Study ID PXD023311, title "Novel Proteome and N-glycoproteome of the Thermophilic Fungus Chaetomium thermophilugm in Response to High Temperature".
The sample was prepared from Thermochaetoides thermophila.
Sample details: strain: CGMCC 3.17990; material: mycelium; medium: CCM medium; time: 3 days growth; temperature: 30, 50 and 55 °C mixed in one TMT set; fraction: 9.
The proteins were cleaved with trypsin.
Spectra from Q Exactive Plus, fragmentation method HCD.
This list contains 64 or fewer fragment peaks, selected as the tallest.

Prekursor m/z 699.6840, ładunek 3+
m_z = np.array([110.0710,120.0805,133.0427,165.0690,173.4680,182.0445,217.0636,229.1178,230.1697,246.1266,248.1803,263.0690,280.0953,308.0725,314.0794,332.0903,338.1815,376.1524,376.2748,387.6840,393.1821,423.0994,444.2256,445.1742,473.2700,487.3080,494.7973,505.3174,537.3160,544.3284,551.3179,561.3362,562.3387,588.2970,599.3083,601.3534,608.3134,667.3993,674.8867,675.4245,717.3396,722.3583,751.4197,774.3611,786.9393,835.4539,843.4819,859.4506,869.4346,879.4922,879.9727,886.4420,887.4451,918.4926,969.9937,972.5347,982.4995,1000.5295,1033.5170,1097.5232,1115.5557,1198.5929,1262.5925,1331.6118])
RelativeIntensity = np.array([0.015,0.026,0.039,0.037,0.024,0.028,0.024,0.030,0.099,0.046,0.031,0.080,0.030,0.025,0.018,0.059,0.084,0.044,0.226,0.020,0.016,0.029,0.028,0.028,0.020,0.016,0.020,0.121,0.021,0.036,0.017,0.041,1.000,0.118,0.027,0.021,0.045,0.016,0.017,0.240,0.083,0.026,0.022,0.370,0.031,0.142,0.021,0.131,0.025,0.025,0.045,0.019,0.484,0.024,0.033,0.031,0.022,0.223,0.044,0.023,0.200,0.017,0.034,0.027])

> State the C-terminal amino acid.
Lysine, symbol K.

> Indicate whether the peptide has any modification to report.
Yes. Mods: a TMT 6/10/11-plex tag on the N-terminus, oxidation on M9, carbamidomethylation on C10 and a TMT 6/10/11-plex tag on K14.

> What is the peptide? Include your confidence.
1. (tmt)-GWDEGLLDM(ox)C(cam)IGEK(tmt) (almost certain, 99%)

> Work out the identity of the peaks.
y1 376.2748, y2 505.3174, y3 562.3387, y4 675.4245, y5 835.4539, y7 1097.5232, b2 473.2700, b3 588.2970, b4 717.3396, b5 774.3611, b6 887.4451, b7 1000.5295, b8 1115.5557, b9 1262.5925, y2-H2O 487.3080, y3-H2O 544.3284, y6-CH4SO 918.4926, y7-CH4SO 1033.5170, b6-H2O 869.4346, b9-CH4SO 1198.5929, a6 859.4506, a7 972.5347, internal LD 229.1178, internal DM(ox) 263.0690, internal M(ox)C(cam) 308.0725, internal LDM(ox) 376.1524, internal DM(ox)C(cam) 423.0994, immonium C(cam) 133.0427, cleaved tag 230.1697